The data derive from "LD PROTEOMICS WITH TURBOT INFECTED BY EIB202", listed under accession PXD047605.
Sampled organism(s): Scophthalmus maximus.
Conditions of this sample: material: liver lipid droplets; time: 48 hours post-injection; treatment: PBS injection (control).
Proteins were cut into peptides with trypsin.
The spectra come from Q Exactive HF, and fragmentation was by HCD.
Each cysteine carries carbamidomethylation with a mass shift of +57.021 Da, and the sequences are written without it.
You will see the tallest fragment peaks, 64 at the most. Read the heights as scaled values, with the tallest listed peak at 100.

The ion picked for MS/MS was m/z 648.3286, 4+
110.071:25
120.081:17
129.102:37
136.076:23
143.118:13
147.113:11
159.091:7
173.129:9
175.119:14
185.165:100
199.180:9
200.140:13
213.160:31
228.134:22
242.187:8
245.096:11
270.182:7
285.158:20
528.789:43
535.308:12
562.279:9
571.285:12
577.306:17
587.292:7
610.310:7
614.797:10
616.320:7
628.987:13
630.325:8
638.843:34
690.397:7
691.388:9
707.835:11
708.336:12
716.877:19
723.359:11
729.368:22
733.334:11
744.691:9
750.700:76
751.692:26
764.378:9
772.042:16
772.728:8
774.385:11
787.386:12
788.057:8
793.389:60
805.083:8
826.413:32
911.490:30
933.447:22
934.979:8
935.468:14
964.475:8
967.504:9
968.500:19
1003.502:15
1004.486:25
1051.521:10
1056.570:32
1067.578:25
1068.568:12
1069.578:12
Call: IVGAPM(ox)HDLLLWSHATVTTCHSK (almost certain, 99%)
Elemental formula: C114H180N32O33S2 | Monoisotopic mass: 2589.2832 Da | Error: +0.8 ppm | Explained intensity: 51% | Cleavages seen: 14 of 22 | Order not fixed by the main ion series: P5-M6, D8-L10, T16-V17, T18-S22
Explained peaks:
110.071:25 (immonium H)
120.081:17 (n/a)
129.102:37 (y1-H2O)
136.076:23 (n/a)
143.118:13 (n/a)
147.113:11 (y1)
159.091:7 (immonium W)
173.129:9 (n/a)
175.119:14 (n/a)
185.165:100 (a2)
199.180:9 (n/a)
200.140:13 (n/a)
213.160:31 (b2)
228.134:22 (internal-VGA)
242.187:8 (a3)
245.096:11 (internal-PM(ox))
270.182:7 (b3)
285.158:20 (n/a)
528.789:43 (n/a)
535.308:12 (n/a)
562.279:9 (y10-H2O++)
571.285:12 (y10++)
577.306:17 (n/a)
587.292:7 (n/a)
610.310:7 (n/a)
614.797:10 (y11++)
616.320:7 (n/a)
628.987:13 (n/a)
630.325:8 (n/a)
638.843:34 (n/a)
690.397:7 (n/a)
691.388:9 (n/a)
707.835:11 (y12++)
708.336:12 (y12++ isotope)
716.877:19 (n/a)
723.359:11 (internal-PM(ox)HDLL)
729.368:22 (n/a)
733.334:11 (y6)
744.691:9 (n/a)
750.700:76 (y19+++)
751.692:26 (n/a)
764.378:9 (y13++)
772.042:16 (n/a)
772.728:8 (n/a)
774.385:11 (y20+++)
787.386:12 (n/a)
788.057:8 (n/a)
793.389:60 (y21+++)
805.083:8 (n/a)
826.413:32 (y22+++)
911.490:30 (n/a)
933.447:22 (y8)
934.979:8 (y16++)
935.468:14 (n/a)
964.475:8 (n/a)
967.504:9 (n/a)
968.500:19 (n/a)
1003.502:15 (y17++)
1004.486:25 (y9)
1051.521:10 (n/a)
1056.570:32 (n/a)
1067.578:25 (n/a)
1068.568:12 (n/a)
1069.578:12 (n/a)